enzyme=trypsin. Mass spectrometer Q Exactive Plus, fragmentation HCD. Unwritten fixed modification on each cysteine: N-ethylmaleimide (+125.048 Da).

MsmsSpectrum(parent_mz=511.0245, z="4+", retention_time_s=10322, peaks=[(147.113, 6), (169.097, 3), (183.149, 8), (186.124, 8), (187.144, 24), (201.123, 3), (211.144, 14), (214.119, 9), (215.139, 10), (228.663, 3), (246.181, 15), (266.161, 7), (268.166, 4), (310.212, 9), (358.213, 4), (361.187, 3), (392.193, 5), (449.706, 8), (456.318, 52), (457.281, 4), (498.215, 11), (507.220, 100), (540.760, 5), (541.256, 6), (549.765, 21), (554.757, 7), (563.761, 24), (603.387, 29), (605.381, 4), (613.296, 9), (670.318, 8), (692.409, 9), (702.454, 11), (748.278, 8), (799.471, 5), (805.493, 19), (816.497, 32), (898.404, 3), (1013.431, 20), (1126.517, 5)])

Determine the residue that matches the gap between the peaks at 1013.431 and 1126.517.
The match is leucine or isoleucine (L/I): gap 113.086, residue mass 113.084.

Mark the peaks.
  147.113 y1
  183.149 int(PI-CO)
  186.124 int(VN-CO)
  211.144 int(PI)
  214.119 int(VN)
  228.663 y4 2+
  246.181 y2
  266.161 b2
  310.212 int(PIV)
  358.213 int(FPI)
  361.187 int(NVF)
  392.193 b7 2+
  449.706 b8 2+
  456.318 y4
  457.281 int(VFPI)
  498.215 b9-H2O 2+
  507.220 b9 2+
  554.757 b10-H2O 2+
  563.761 b10 2+
  603.387 y5
  613.296 b11 2+
  670.318 b12 2+
  702.454 y6
  799.471 y7-NH3
  816.497 y7
  898.404 b8
  1013.431 b9
  1126.517 b10

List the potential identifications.
1. HKPTFGDDDIVNVFPIVK [0.99]

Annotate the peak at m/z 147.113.
That's y1 at m/z 147.113, in other words the last residue (K), charge 1+.

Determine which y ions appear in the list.
y1, y2, y4, y5, y6 and y7.

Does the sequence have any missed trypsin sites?
No missed sites.